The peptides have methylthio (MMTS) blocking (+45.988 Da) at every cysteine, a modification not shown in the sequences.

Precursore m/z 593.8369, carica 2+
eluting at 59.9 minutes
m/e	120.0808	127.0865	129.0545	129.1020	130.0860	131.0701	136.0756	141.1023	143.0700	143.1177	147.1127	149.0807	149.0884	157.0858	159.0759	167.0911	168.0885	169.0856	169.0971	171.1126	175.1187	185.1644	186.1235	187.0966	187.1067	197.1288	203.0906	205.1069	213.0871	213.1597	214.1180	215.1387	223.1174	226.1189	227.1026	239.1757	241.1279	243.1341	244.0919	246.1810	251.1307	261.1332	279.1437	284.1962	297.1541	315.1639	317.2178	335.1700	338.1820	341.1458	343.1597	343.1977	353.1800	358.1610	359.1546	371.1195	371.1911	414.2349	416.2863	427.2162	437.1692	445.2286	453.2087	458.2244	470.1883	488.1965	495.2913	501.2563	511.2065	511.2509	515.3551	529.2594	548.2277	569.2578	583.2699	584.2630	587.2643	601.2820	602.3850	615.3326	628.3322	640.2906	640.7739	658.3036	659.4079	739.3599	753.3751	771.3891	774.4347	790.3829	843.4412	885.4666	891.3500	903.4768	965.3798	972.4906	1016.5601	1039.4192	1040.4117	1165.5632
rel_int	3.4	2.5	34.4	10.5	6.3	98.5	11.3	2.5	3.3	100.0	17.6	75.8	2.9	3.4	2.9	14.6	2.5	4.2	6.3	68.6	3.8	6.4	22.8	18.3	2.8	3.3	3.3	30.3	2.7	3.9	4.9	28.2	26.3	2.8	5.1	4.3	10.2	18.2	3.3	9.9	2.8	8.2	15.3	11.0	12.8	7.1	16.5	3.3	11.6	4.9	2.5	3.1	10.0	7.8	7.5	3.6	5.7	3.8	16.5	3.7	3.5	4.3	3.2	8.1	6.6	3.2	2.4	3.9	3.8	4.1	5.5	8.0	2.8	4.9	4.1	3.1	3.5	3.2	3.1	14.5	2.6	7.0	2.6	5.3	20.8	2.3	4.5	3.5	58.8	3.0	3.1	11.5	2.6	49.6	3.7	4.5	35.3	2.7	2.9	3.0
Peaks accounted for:
147.1127 y(1) +K
246.1810 y(2) +V
317.2178 y(3) +A
416.2863 y(4) +V
515.3551 y(5) +V
602.3850 y(6) +S
659.4079 y(7) +G
774.4347 y(8) +D
903.4768 y(9) +E
1016.5601 y(10) +L
171.1126 b(2) +AV
284.1962 b(3) +L
771.3891 b(8)
129.1020 y(1)-H2O
130.0860 y(1)-NH3
885.4666 y(9)-H2O
753.3751 b(8)-H2O
143.1177 a(2)
343.1977 internal GSVV
358.1610 internal LED
359.1546 internal DGSV
Top hit: AVLEDGSVVAVK
Posterior probability: 99%
Mods: none | Formula: C52H91N13O18 | Calculated monoisotopic mass: 1185.6605 Da | Precursor error: -1.1 ppm | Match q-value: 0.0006 | Organism: Marchantia polymorpha | Precursor neutral mass: 1185.659 Da | Order not shown by the fragments: A1-V2

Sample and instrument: The sample material stems from Marchantia polymorpha. Proteolysis: trypsin. Spectra from Orbitrap Exploris 480, fragmentation method HCD.